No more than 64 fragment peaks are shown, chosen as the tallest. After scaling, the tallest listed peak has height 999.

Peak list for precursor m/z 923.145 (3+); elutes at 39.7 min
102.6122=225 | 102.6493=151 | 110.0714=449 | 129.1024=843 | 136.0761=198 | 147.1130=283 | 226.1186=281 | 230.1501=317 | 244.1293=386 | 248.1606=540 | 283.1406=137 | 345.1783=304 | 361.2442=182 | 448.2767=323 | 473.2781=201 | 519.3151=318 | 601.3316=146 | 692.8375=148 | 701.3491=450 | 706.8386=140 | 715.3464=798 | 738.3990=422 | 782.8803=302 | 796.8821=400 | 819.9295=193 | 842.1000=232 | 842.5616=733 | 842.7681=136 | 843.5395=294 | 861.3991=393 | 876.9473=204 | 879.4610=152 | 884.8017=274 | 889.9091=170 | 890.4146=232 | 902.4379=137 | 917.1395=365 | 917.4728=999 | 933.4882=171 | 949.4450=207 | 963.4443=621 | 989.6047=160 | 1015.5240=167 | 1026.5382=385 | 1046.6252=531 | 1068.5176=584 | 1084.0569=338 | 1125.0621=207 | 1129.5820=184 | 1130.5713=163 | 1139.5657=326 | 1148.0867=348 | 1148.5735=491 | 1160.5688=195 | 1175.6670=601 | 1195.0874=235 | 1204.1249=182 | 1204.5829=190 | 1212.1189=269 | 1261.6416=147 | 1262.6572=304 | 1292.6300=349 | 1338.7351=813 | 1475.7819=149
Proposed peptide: DKTKQDWINYHYEGFPLIASLTK, probability 99%
Mods: none
Formula: C129H191N31O37
Share of listed intensity explained: 79%
Bonds covered: 21 of 22
From protein: Gliding motility-associated protein GldM (Celly_0757, F0RCB2)
Taxon: Cellulophaga lytica
Order not fixed by the main ion series: P16-L17
Fragment matches:
110.0714: immonium H
129.1024: y1-H2O
136.0761: immonium Y
147.1130: y1
226.1186: b2-H2O
230.1501: y2-H2O
244.1293: b2
248.1606: y2
345.1783: b3
361.2442: y3
448.2767: y4
473.2781: b4
519.3151: y5
601.3316: b5
706.8386: b11-NH3²⁺
715.3464: b11²⁺
738.3990: y13²⁺
796.8821: b12²⁺
819.9295: y14²⁺
842.1000: y21³⁺
861.3991: b13²⁺
876.9473: y15²⁺
884.8017: y22³⁺
889.9091: b14²⁺
890.4146: b14²⁺ isotope
902.4379: b7
917.1395: precursor-H2O³⁺
917.4728: precursor-NH3³⁺
933.4882: y16²⁺
963.4443: b15²⁺
989.6047: y9
1015.5240: b8
1026.5382: y17²⁺
1046.6252: y10
1068.5176: b17²⁺
1084.0569: y18²⁺
1125.0621: b18²⁺
1139.5657: y19-NH3²⁺
1148.0867: y19²⁺
1160.5688: b19²⁺
1175.6670: y11
1195.0874: b20-H2O²⁺
1212.1189: y20²⁺
1262.6572: y21²⁺
1292.6300: b10
1338.7351: y12
1475.7819: y13

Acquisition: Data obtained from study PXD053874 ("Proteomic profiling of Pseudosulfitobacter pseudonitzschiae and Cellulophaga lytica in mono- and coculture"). Species in the dataset: Cellulophaga lytica and Pseudosulfitobacter pseudonitzschiae. Enzyme: trypsin. Fragment spectra were generated by HCD and measured on Orbitrap Exploris 480.